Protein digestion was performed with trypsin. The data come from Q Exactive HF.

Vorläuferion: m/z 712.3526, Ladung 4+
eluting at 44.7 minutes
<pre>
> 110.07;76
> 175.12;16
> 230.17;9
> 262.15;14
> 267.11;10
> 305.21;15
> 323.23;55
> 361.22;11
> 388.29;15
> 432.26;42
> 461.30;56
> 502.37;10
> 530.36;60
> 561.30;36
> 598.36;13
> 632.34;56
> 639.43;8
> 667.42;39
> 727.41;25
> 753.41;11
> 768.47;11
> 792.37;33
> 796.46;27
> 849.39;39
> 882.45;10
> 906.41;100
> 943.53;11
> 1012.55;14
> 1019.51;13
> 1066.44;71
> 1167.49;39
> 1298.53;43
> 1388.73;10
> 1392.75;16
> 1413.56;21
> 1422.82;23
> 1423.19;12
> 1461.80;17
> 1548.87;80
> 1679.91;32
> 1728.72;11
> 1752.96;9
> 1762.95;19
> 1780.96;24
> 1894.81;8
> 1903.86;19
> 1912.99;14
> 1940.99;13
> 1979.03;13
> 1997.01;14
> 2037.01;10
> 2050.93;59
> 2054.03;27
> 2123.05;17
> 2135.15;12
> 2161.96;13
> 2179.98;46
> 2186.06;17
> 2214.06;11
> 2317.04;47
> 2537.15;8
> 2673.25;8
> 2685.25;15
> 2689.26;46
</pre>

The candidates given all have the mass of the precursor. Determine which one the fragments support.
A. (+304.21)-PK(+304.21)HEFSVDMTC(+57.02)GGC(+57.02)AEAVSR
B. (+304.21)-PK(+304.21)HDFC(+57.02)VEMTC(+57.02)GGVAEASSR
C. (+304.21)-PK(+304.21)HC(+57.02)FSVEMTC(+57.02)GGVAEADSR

Answer: A
Matches among the b and y ions: 17 for A, 2 for B and 2 for C.

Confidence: confident
Peak assignments: immonium H (110.07); y1 (175.12); y2 (262.15); int(HE) (267.11); intact tag (305.21); y3 (361.22); y4 (432.26); y5 (561.30); y6 (632.34); y7 (792.37); y8 (849.39); y9 (906.41); b13-NH3++ (1019.51); y10 (1066.44); y11 (1167.49); y12 (1298.53); y13 (1413.56); b8 (1548.87); b9 (1679.91); y16-H2O (1728.72); a10 (1752.96); b10-H2O (1762.95); b10 (1780.96); a11 (1912.99); b11 (1940.99); b13-H2O (2037.01)